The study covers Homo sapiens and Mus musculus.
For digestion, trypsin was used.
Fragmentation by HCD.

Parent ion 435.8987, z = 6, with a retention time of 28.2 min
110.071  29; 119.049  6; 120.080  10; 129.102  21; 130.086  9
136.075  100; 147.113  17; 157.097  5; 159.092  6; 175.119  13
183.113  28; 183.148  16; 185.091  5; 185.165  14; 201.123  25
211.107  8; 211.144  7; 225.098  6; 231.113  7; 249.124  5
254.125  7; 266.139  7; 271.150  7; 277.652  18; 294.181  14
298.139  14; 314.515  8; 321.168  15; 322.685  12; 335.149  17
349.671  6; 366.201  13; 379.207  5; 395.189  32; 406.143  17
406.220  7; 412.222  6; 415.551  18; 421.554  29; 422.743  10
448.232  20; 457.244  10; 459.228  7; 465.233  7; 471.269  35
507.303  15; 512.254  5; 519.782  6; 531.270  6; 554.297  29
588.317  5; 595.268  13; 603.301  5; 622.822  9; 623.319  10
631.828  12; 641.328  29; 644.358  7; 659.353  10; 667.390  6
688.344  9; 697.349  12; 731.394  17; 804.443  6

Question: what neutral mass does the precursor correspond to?
The neutral mass is 2609.349 Da, from (m/z − 1.00728) × 6.

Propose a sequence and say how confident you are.
NRLPSVHPHHSMLYPLSHGFRK
Conf.: 99%
Other possibilities: nothing close

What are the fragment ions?
147.113 -> y1 +K, 507.303 -> y4 +GFR, 644.358 -> y5 +H, 322.685 -> y5^2, 731.394 -> y6 +S, 366.201 -> y6^2, 422.743 -> y7^2 +L, 471.269 -> y8^2 +P, 314.515 -> y8^3, 271.150 -> b2 +NR, 667.390 -> b6, 804.443 -> b7 +H, 519.782 -> b9^2 +PH, 588.317 -> b10^2 +H, 631.828 -> b11^2 +S, 421.554 -> b11^3, 697.349 -> b12^2 +M, 465.233 -> b12^3, 129.102 -> y1-H2O, 130.086 -> y1-NH3, 254.125 -> b2-NH3, 622.822 -> b11-H2O^2, 623.319 -> b11-NH3^2, 688.344 -> b12-H2O^2, 157.097 -> int. PS-CO, 183.113 -> int. LS-H2O, 183.148 -> int. LP-CO, 185.091 -> int. PS, 201.123 -> int. LS, 211.144 -> int. LP, 225.098 -> int. HS, 110.071 -> Imm-H, 120.080 -> Imm-F, 136.075 -> Imm-Y